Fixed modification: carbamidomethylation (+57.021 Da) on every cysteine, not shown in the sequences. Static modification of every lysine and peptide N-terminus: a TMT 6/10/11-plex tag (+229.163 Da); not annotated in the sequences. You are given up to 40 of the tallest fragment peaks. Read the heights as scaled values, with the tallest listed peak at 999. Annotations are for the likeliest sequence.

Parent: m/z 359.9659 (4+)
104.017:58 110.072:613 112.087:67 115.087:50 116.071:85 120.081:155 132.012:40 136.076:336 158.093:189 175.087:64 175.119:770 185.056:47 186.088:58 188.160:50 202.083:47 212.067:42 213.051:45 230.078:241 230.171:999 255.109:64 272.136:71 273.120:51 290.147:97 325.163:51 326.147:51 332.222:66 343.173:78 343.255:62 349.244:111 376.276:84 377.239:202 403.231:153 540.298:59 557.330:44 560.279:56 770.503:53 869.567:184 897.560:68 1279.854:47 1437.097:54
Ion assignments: 110.072 is H immonium; 112.087 is R-NH3 immonium; 120.081 is F immonium; 136.076 is Y immonium; 158.093 is y1-NH3; 175.119 is y1; 230.171 is tag ion; 272.136 is y2-H2O; 273.120 is y2-NH3; 290.147 is y2; 349.244 is a1; 377.239 is b1; 403.231 is y3; 540.298 is b2; 869.567 is a3; 897.560 is b3
Sequences that fit:
* FYKHLDR | high
Mods: only the fixed ones
Explained intensity: 73%
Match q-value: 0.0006
From protein: Arginine-glutamic acid dipeptide repeats protein (RERE, Q9P2R6)
Residues: 1133-1139
Observed mass: 1435.834 Da
Order taken from the database: none

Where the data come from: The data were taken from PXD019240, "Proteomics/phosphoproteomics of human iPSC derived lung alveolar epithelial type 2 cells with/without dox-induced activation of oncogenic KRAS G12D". The sample under study is from Homo sapiens. Experimental condition: strain: iPSC line with NKX2-1 GFP and SFTPC tdTomato reporters; material: iPSC-derived alveolar epithelial type 2 cells; genotype: doxycycline-inducible KRAS G12D in AAVS1; extract: whole proteome; tmt mix: doxycycline vs vehicle. The digesting enzyme was trypsin. Instrument | Q Exactive HF-X. The peak lists were processed by MaxQuant, which moves fragments of known charge to their 1+ m/z.